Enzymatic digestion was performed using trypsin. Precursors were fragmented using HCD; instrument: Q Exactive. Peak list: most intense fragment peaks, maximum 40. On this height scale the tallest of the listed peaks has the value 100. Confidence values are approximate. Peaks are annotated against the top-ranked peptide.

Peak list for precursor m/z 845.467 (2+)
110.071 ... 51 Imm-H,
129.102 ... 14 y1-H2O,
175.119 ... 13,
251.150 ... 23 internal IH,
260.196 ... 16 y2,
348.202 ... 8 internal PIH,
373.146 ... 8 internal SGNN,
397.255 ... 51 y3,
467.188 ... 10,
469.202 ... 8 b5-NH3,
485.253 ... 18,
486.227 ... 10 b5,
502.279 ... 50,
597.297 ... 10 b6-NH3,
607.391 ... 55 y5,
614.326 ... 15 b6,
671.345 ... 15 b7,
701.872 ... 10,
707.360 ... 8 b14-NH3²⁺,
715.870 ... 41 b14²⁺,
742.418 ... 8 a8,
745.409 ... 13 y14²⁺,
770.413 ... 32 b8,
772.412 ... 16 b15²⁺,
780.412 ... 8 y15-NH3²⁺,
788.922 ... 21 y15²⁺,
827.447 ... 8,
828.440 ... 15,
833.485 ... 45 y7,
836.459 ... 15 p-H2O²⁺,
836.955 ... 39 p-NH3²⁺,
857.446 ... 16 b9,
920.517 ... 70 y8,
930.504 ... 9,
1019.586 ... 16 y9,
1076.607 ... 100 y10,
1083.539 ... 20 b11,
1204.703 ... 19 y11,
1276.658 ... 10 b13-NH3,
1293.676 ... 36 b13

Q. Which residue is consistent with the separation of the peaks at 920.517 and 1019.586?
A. Measured gap 99.069 versus residue mass 99.068: a match to valine (V).

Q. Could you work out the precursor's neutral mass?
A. First m/z − 1.00728, then × 2: 1688.919 Da.

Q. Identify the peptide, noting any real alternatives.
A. ISGNNKGVSPEPIHLK (confidence 99%)

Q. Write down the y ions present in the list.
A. y2, y3, y5, y7, y8, y9, y10, y11, y14 and y15.

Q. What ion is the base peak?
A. The ion at m/z 1076.607 is y10, corresponding to the last 10 residues (GVSPEPIHLK), charge 1+.